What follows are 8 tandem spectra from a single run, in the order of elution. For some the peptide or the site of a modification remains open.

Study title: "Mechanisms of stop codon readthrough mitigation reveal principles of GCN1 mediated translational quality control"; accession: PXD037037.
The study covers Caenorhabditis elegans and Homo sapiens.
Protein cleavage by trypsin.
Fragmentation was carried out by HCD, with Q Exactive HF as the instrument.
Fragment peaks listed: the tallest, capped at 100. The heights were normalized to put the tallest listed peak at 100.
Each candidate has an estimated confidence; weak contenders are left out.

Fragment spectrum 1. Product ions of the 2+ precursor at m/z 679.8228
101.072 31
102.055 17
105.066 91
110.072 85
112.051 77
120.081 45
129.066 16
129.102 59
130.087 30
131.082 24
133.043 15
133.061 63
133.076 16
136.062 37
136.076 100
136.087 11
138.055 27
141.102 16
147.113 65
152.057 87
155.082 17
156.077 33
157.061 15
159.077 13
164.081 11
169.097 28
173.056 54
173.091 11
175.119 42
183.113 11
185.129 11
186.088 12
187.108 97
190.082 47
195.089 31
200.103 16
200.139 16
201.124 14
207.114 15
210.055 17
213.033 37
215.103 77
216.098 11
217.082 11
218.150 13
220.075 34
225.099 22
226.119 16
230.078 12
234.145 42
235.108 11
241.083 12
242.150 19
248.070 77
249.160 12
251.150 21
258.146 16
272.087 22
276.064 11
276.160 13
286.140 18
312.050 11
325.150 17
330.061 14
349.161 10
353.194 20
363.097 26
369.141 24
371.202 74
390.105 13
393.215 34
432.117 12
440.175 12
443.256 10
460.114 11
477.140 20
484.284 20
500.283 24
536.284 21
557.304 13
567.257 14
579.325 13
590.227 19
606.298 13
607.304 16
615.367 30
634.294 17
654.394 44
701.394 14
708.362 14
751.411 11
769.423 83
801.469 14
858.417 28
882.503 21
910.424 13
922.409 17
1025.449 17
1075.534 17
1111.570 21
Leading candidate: SC(+57.02)DNLN(+0.98)GLLHSK
Est. probability: 99%
Assigned peaks: y_1 = 147.113, y_2 = 234.145, y_3 = 371.202, y_4 = 484.284, y_6 = 654.394, y_7 = 769.423, y_8 = 882.503, y_10 = 1111.570, b_2 = 248.070, b_3 = 363.097, b_4 = 477.140, b_5 = 590.227, y_1-H2O = 129.102, y_1-NH3 = 130.087, y_3-H2O = 353.194, y_7-H2O = 751.411, b_4-NH3 = 460.114, a_2 = 220.075, internal LN(+0.98)G = 286.140, internal C(+57.02)DN = 390.105, immonium H = 110.072, immonium C(cam) = 133.043

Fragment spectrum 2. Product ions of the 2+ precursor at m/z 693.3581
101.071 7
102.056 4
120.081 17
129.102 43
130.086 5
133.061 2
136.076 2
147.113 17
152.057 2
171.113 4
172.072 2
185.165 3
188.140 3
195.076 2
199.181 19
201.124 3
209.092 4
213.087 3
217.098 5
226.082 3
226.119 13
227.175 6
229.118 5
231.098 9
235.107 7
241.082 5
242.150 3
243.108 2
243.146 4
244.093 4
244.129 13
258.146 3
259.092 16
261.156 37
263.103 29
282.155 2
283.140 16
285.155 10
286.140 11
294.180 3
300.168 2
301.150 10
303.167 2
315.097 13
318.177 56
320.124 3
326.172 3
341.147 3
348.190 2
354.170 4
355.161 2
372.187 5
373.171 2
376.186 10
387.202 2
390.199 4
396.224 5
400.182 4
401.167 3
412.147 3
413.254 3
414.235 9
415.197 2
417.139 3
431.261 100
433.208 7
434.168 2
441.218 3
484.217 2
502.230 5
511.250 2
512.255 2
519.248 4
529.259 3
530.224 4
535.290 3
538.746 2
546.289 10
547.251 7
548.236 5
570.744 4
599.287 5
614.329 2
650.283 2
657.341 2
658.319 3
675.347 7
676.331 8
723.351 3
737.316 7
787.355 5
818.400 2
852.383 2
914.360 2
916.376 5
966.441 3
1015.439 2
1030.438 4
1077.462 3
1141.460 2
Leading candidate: IIKNEGMSAM(+15.99)FK isolated at M+1
Est. probability: 90%
Assigned peaks: y_1 = 147.113, y_2 = 294.180, y_3 = 441.218, y_4 = 512.255, y_5 = 599.287, y_7 = 787.355, y_9 = 1030.438, b_2 = 227.175, y_1-H2O = 129.102, y_1-NH3 = 130.086, y_5-CH4SO = 535.290, y_7-CH4SO = 723.351, y_9-CH4SO = 966.441, a_2 = 199.181, immonium E = 102.056, immonium F = 120.081

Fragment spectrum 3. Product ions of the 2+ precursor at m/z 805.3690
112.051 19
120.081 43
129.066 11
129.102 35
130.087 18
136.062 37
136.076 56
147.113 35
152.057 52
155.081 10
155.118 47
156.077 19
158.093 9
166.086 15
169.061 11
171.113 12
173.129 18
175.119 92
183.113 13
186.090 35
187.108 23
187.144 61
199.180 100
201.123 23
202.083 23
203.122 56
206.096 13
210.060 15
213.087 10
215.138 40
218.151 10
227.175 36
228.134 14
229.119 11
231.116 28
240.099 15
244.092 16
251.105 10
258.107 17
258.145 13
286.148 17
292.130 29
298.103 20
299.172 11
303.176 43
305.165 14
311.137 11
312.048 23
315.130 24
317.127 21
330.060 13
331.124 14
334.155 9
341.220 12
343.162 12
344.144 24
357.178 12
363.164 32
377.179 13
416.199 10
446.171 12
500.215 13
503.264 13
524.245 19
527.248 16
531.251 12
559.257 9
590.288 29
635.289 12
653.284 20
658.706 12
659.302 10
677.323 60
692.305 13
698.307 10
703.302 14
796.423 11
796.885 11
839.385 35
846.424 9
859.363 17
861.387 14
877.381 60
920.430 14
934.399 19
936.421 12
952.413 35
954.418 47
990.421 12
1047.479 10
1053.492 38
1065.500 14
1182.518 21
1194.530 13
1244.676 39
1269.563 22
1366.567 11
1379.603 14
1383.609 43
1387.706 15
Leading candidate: VMGQELGW(+31.99)SSAEQR
Est. probability: 90%
Assigned peaks: y_1 = 175.119, y_2 = 303.176, y_4 = 503.264, y_5 = 590.288, y_6 = 677.323, y_8 = 952.413, y_9 = 1065.500, y_10 = 1194.530, y_12 = 1379.603, b_2 = 231.116, b_4 = 416.199, y_1-NH3 = 158.093, y_2-NH3 = 286.148, y_6-H2O = 659.302, y_7-H2O = 877.381, y_8-H2O = 934.399, y_9-H2O = 1047.479, y_9-H2O²⁺ = 524.245, y_11-NH3²⁺ = 653.284, b_7-NH3 = 698.307, a_2 = 203.122, internal GQE = 315.130, internal MGQ = 317.127, internal MGQE = 446.171

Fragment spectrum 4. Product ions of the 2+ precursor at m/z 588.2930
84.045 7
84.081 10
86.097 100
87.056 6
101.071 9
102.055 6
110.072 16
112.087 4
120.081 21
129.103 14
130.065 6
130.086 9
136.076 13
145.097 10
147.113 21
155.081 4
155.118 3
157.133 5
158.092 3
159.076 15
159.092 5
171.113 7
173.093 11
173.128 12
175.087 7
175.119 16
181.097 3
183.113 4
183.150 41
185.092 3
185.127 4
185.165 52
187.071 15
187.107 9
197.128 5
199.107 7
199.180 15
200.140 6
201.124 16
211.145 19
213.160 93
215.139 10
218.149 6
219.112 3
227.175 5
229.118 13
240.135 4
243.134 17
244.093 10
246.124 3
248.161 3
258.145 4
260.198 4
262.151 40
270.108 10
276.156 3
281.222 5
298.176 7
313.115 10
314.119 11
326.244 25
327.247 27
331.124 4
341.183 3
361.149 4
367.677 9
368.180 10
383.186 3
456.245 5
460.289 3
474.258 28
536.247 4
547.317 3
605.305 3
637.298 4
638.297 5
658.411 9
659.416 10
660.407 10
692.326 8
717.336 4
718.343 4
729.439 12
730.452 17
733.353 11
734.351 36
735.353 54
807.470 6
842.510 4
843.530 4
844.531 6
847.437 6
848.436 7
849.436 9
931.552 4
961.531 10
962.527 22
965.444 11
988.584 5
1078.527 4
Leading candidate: PLSWSMPTEK
Est. probability: 95%
Assigned peaks: y_1 = 147.113, y_2 = 276.156, y_4 = 474.258, y_6 = 692.326, y_8 = 965.444, y_9 = 1078.527, b_2 = 211.145, b_3 = 298.176, y_1-H2O = 129.103, y_1-NH3 = 130.086, y_2-H2O = 258.145, y_4-H2O = 456.245, a_2 = 183.150, immonium E-H2O = 84.045, immonium K-NH3 = 84.081, immonium L/I = 86.097, immonium E = 102.055, immonium W = 159.092

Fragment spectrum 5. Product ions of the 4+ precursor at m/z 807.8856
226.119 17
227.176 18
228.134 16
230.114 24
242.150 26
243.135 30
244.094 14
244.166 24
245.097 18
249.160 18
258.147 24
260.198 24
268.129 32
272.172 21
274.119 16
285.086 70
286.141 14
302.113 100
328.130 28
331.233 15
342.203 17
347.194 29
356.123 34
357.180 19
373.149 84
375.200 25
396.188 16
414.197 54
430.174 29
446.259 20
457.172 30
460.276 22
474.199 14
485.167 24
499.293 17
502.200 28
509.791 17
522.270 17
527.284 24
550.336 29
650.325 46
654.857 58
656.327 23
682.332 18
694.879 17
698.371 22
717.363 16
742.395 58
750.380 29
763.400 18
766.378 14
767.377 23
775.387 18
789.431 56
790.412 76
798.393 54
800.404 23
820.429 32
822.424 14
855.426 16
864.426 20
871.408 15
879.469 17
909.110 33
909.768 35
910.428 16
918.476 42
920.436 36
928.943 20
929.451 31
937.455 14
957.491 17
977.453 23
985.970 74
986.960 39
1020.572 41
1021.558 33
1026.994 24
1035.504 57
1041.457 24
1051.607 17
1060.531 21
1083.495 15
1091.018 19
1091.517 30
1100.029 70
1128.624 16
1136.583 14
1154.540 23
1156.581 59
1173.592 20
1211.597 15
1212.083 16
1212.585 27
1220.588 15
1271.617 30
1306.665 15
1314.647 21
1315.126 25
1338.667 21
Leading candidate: WDAEPSTQLEVNEEDAGRIEHGIGAFGGNK isolated at M+2
Est. probability: 99%
Assigned peaks: y_4 = 375.200, y_5 = 522.270, y_7 = 650.325, y_8 = 763.400, y_9 = 820.429, y_10 = 957.491, y_15²⁺ = 742.395, y_17²⁺ = 864.426, y_18²⁺ = 928.943, y_19²⁺ = 985.970, y_20²⁺ = 1035.504, y_21²⁺ = 1100.029, y_22²⁺ = 1156.581, y_23²⁺ = 1220.588, y_25²⁺ = 1314.647, y_26³⁺ = 909.110, b_2 = 302.113, b_3 = 373.149, b_4 = 502.200, y_13-NH3 = 1338.667, y_14-NH3²⁺ = 698.371, y_17-H2O²⁺ = 855.426, y_18-NH3²⁺ = 920.436, y_19-NH3²⁺ = 977.453, y_20-NH3²⁺ = 1026.994, y_21-H2O²⁺ = 1091.018, y_21-NH3²⁺ = 1091.517, y_23-H2O²⁺ = 1211.597, y_23-NH3²⁺ = 1212.083, a_2 = 274.119, a_4 = 474.199, internal GIG = 228.134, internal IGA = 242.150, internal DAG = 244.094, internal PST-H2O = 268.129, internal PST = 286.141, internal LEV = 342.203, internal PSTQ = 414.197, internal PSTQL = 527.284, internal PSTQLE = 656.327, y_18²⁺ iso1 = 929.451, y_23-NH3²⁺ iso1 = 1212.585

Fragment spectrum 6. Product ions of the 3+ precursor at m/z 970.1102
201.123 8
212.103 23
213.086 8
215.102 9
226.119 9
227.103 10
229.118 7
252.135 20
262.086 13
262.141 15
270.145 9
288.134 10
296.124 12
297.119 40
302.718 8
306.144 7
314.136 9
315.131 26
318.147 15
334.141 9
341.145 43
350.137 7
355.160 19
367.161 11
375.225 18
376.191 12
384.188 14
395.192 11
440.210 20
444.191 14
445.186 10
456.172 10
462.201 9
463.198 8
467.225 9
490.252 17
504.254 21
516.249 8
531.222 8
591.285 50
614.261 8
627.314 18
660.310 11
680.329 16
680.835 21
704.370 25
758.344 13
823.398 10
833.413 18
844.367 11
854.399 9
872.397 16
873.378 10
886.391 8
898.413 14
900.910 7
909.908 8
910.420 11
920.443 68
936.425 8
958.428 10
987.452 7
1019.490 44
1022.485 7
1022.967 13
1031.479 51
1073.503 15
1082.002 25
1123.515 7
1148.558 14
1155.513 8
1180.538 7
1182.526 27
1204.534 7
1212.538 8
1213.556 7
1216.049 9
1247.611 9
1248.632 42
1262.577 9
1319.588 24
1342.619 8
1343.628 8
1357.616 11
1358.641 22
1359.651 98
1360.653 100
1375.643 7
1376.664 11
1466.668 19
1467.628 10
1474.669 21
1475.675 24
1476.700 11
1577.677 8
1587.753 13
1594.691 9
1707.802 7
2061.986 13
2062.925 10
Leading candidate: VDPTANM(+15.99)TPEQLQFHYFNMHDLDK isolated at M+1
Est. probability: 98%
Assigned peaks: y_2 = 262.141, y_3 = 375.225, y_4 = 490.252, y_5 = 627.314, y_6 = 758.344, y_7 = 872.397, y_9 = 1182.526, y_10 = 1319.588, y_11 = 1466.668, y_12 = 1594.691, y_13 = 1707.802, y_13²⁺ = 854.399, y_16 = 2061.986, y_16²⁺ = 1031.479, y_17²⁺ = 1082.002, y_18²⁺ = 1155.513, y_19²⁺ = 1212.538, y_22³⁺ = 898.413, b_2 = 215.102, y_12-NH3 = 1577.677, y_14-NH3²⁺ = 909.908, y_16-H2O²⁺ = 1022.485, y_16-NH3²⁺ = 1022.967, y_17-NH3²⁺ = 1073.503, y_18-CH4SO²⁺ = 1123.515, y_19-CH4SO²⁺ = 1180.538, b_4-H2O = 395.192, b_16-NH3²⁺ = 936.425, internal PTA-H2O = 252.135, internal PTA = 270.145, internal DPT-H2O = 296.124, internal DPT = 314.136, internal PEQ = 355.160, internal PTAN = 384.188, internal PTANM(+15.99) = 531.222

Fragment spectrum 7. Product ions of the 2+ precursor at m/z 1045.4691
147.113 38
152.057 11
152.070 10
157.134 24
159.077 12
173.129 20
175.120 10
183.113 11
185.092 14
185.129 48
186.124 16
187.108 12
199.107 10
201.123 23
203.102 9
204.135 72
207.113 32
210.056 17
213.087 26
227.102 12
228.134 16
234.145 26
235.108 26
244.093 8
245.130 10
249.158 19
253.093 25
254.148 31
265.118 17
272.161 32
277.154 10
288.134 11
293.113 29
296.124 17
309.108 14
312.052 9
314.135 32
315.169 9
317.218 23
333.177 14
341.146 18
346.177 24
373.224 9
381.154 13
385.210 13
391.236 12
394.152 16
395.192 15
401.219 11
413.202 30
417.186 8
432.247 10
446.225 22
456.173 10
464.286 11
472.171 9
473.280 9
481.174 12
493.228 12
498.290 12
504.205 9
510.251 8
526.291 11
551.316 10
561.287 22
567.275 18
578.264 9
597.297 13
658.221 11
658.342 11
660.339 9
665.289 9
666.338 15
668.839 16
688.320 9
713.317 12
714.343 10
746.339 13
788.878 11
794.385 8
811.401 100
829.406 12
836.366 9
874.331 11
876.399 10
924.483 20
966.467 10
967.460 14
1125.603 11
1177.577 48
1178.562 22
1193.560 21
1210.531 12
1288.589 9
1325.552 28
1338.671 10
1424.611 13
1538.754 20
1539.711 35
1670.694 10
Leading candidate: LASFMDVDDEHYDSFIGK isolated at M+1
Est. probability: 99%
Assigned peaks: y_1 = 147.113, y_2 = 204.135, y_3 = 317.218, y_4 = 464.286, y_5 = 551.316, y_6 = 666.338, y_7 = 829.406, y_8 = 966.467, y_10 = 1210.531, y_11 = 1325.552, y_12 = 1424.611, y_14 = 1670.694, b_2 = 185.129, b_3 = 272.161, b_6 = 665.289, y_2-H2O = 186.124, y_2-NH3 = 187.108, y_7-H2O = 811.401, b_3-H2O = 254.148, b_4-H2O = 401.219, a_2 = 157.134, internal SFMD = 481.174

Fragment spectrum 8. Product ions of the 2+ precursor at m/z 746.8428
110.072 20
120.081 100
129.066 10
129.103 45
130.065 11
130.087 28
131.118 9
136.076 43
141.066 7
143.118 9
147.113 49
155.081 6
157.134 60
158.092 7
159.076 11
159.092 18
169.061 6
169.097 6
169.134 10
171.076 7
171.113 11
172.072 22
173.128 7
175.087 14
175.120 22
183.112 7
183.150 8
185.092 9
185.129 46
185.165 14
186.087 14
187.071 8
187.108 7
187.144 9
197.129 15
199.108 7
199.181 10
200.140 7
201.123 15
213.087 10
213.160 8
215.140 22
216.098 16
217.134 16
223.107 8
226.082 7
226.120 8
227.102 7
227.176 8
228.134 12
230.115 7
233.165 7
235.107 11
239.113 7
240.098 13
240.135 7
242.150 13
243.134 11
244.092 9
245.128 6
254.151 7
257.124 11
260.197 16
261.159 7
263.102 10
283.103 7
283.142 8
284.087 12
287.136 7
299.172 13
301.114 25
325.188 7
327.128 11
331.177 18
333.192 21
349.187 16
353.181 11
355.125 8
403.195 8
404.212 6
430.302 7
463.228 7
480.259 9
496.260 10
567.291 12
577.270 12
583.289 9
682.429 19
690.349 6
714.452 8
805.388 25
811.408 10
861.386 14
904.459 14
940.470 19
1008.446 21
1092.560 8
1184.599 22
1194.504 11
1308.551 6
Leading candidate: LANGEFDYSFW(+15.99)K
Est. probability: 75%
Runners-up: another sequence or form [25%]
Assigned peaks: y_1 = 147.113, y_2 = 349.187, y_3 = 496.260, y_4 = 583.289, y_6 = 861.386, y_7 = 1008.446, y_9 = 1194.504, y_10 = 1308.551, b_2 = 185.129, b_3 = 299.172, y_1-H2O = 129.103, y_1-NH3 = 130.087, y_2-H2O = 331.177, a_2 = 157.134, internal NGE-H2O = 283.103, internal NGE = 301.114, immonium F = 120.081, immonium Y = 136.076, immonium W = 159.092